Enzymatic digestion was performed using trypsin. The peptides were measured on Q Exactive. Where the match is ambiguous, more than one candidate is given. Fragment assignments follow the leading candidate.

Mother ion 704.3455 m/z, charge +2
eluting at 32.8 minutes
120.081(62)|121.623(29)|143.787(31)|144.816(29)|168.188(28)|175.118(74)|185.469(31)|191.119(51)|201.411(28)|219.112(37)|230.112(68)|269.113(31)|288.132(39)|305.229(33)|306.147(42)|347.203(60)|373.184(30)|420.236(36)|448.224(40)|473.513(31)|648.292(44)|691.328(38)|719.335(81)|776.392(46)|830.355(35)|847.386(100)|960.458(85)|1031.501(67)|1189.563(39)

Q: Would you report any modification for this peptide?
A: No, nothing to report.

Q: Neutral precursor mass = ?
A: Multiplying (m/z − 1.00728) by 2 gives a neutral mass of 1406.676 Da.

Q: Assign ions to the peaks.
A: imm F = 120.081 | y1 = 175.118 | a2 = 191.119 | b2 = 219.112 | internal SAA = 230.112 | b3-H2O = 288.132 | b3 = 306.147 | y3 = 347.203 | b5 = 448.224 | y6 = 648.292 | y7 = 719.335 | y8-NH3 = 830.355 | y8 = 847.386 | y9 = 960.458 | y10 = 1031.501 | y12 = 1189.563

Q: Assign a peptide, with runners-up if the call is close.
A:
- AFSAAIQAGEDTAR 0.99

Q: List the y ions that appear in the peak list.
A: y1, y3, y6, y7, y8, y9, y10 and y12.

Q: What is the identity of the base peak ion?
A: It is y8 at m/z 847.386: the last 8 residues (QAGEDTAR), charge 1+.